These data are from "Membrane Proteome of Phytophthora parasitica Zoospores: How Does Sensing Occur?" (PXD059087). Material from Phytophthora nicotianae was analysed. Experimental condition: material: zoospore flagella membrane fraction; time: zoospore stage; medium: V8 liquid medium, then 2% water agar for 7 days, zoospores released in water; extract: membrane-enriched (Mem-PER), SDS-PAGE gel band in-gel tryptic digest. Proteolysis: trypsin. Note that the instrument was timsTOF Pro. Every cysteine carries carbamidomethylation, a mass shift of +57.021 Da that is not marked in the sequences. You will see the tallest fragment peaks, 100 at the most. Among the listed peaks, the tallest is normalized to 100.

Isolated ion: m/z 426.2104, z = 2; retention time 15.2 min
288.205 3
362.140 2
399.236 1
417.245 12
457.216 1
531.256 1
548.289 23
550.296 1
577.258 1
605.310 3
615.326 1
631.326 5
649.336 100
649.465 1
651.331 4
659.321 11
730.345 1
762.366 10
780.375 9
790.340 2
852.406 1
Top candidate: AMTMEIR [high, 99%]
PTMs: none | Mass error: +2.5 ppm | Share of listed intensity explained: 85% | Bonds covered: 5 of 6 | Measured neutral mass: 850.406 Da | Residues whose order the peaks leave open: I6-R7
Peak annotations:
- y2, 288.205
- y3, 417.245
- y4, 548.289
- y5, 649.336
- y6, 780.375
- y3-H2O, 399.236
- y4-NH3, 531.256
- y5-H2O, 631.326
- y6-H2O, 762.366
- internal TME, 362.140